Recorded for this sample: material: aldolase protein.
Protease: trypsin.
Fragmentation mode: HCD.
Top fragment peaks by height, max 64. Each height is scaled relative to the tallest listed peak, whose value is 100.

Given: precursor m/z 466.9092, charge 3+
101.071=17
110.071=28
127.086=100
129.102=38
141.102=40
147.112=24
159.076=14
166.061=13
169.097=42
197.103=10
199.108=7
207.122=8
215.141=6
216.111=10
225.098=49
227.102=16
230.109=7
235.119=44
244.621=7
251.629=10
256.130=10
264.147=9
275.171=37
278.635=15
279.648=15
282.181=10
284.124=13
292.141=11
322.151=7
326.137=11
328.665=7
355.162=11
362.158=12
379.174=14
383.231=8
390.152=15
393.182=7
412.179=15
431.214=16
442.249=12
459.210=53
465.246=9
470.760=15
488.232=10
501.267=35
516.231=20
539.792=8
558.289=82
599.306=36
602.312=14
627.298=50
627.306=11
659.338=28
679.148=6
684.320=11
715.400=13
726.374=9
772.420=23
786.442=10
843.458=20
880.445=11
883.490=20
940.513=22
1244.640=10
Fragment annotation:
101.071,imm Q
110.071,imm H
129.102,y1-H2O
147.112,y1
207.122,a2
230.109,b4++
235.119,b2
275.171,y2
278.635,b5++
279.648,y4++
282.181,int. PAL
322.151,b3
362.158,int. HSH
383.231,int. PALT
431.214,a4
459.210,b4
470.760,y8++
558.289,y4
599.306,a6
627.298,b6
659.338,y5
772.420,y6
843.458,y7
940.513,y8
Matches: {"PHSHPALTPE[Carbamidomethyl]QK": "likely, 70%", "other": "long shot, 30%"}
Precursor neutral mass: 1397.706 Da